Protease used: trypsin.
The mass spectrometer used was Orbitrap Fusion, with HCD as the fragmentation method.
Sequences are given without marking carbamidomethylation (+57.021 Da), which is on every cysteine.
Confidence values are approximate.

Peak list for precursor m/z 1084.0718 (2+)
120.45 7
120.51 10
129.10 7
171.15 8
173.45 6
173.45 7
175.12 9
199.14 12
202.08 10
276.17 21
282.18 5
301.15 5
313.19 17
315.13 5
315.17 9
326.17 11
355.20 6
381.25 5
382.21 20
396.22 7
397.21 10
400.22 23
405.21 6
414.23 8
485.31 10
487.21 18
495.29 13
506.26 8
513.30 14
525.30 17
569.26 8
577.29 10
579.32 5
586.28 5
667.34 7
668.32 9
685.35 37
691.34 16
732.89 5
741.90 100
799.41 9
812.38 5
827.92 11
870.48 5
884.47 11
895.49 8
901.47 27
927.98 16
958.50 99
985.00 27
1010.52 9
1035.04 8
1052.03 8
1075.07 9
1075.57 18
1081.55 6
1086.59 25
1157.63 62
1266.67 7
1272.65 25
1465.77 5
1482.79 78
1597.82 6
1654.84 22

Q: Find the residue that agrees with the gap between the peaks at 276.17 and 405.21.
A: Difference 129.04, in line with glutamate (E) (residue mass 129.04).

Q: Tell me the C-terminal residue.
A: It is arginine (R).

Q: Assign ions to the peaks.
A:
- 741.90: y14(2+)
- 958.50: y9
- 1482.79: y14
- 1157.63: y11
- 685.35: b7
- 901.47: y8
- 985.00: y19(2+)
- 1272.65: y12
- 1086.59: y10
- 400.22: b4
- 1654.84: y16
- 276.17: y2
- 382.21: b4-H2O
- 1075.57: p-NH3(2+)
- 313.19: b3
- 525.30: internal PIDAK
- 691.34: y6
- 927.98: y18(2+)
- 513.30: b5
- 495.29: b5-H2O
- 199.14: b2
- 326.17: internal DPI
- 827.92: y16(2+)
- 884.47: y17(2+)
- 397.21: internal PIDA
- 202.08: internal NS
- 577.29: y5
- 485.31: a5
- 175.12: y1
- 799.41: y15(2+)
- 1075.07: p-H2O(2+)
- 1010.52: b10
- 668.32: b7-NH3
- 315.17: internal NSL
- 414.23: internal VNSL
- 895.49: b9
- 171.15: a2
- 506.26: y4
- 1266.67: b13
- 396.22: internal PINA
- 667.34: b7-H2O
- 1597.82: y15
- 405.21: y3
- 1081.55: b11
- 301.15: internal VNS
- 1465.77: y14-NH3
- 732.89: y14-H2O(2+)
- 579.32: y11(2+)

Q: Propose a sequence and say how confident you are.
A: VVNSLGDPIDAKGPINATETR (confidence 99%)

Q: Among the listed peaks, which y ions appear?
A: y1, y2, y3, y4, y5, y6, y8, y9, y10, y11, y12, y14, y15, y16, y17, y18 and y19.

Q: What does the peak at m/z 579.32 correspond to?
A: That peak, m/z 579.32, is y11(2+): the last 11 residues (AKGPINATETR), charge 2+.

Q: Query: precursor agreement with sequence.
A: From the calculated m/z, 1084.0713, an error of +0.5 ppm follows.

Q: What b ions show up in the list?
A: b2, b3, b4, b5, b7, b9, b10, b11 and b13.